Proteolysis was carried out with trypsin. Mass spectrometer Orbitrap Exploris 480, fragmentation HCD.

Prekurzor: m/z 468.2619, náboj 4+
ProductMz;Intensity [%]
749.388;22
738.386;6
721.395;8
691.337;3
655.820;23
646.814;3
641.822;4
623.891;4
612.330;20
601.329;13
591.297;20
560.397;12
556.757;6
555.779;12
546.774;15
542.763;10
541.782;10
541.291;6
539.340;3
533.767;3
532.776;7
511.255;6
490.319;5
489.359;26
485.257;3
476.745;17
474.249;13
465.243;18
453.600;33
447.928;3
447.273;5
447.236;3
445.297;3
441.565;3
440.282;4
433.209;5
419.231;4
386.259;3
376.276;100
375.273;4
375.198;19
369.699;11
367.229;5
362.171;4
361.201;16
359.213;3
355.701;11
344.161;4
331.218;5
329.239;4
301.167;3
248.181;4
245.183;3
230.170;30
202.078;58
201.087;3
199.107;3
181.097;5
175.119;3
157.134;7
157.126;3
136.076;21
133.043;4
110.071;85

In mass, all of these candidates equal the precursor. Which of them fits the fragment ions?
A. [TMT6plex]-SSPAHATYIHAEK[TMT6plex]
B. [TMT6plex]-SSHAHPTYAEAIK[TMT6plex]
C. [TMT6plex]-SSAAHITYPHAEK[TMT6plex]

B ([TMT6plex]-SSHAHPTYAEAIK[TMT6plex]). Matched b and y ion counts: 1 for A, 13 for B and 1 for C.

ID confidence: 99%
Explained peaks: 376.28 [y1+] | 489.36 [y2+] | 245.18 [y2++] | 560.40 [y3+] | 541.29 [b3+] | 612.33 [b4+] | 749.39 [b5+] | 375.20 [b5++] | 474.25 [b7++] | 555.78 [b8++] | 591.30 [b9++] | 655.82 [b10++] | 691.34 [b11++] | 465.24 [b7-H2O++] | 546.77 [b8-H2O++] | 646.81 [b10-H2O++] | 721.40 [a5+] | 181.10 [internal PT-H2O] | 199.11 [internal PT] | 201.09 [internal AE] | 344.16 [internal PTY-H2O] | 362.17 [internal PTY] | 433.21 [internal PTYA] | 110.07 [imm. H] | 136.08 [imm. Y] | 230.17 [cleaved tag]